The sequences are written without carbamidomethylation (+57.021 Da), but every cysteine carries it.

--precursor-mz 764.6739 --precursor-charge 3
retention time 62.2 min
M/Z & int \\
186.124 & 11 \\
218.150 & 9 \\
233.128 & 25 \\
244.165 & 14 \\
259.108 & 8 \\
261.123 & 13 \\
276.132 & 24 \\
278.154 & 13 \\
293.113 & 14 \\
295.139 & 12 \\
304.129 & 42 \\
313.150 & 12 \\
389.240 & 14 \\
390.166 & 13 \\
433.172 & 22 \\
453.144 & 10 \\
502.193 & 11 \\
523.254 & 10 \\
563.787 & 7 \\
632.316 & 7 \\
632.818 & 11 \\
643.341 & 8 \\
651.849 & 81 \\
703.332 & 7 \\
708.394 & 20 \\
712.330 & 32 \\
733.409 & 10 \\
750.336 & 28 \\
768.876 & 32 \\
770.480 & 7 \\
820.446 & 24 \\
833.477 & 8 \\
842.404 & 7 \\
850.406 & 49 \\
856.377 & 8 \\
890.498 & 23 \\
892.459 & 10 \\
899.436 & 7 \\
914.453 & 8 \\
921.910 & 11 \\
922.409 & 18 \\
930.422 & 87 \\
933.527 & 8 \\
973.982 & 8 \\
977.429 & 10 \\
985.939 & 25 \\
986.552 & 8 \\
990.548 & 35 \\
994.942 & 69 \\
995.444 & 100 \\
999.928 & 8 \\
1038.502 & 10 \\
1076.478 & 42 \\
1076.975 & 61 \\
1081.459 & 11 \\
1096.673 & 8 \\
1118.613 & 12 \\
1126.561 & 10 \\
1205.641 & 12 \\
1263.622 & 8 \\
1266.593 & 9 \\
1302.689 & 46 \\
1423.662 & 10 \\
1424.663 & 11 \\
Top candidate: (+43.01)-PYECYICHARFTQSGTMK 99%
Modifications: carbamylation on the N-terminus; Elemental formula: C98H146N28O30S3; Calculated mass: 2290.9922 Da; Precursor mass error: +3.4 ppm; Intensity explained: 57%; Bonds covered: 11 of 17; Source protein: Transcriptional repressor CTCF (CTCF, P49711); Precursor neutral mass: 2291.000 Da
Marked peaks:
- 276.132: a2
- 278.154: y2
- 293.113: int(YE)
- 304.129: b2
- 433.172: b3
- 453.144: int(YEC)
- 523.254: y5
- 563.787: y10(2+)
- 632.316: y11(2+)
- 703.332: y12-H2O(2+)
- 712.330: y12(2+)
- 768.876: y13(2+)
- 850.406: y14(2+)
- 899.436: y8
- 921.910: y15-NH3(2+)
- 922.409: y15-NH3(2+)+i
- 930.422: y15(2+)
- 985.939: y16-H2O(2+)
- 994.942: y16(2+)
- 995.444: y16(2+)+i
- 1038.502: y9-NH3
- 1076.478: y17(2+)
- 1076.975: y17(2+)+i
- 1126.561: y10
- 1263.622: y11
- 1423.662: y12
- 1424.663: y12+i

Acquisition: organism=Homo sapiens. Digestion: trypsin. The method of fragmentation was HCD.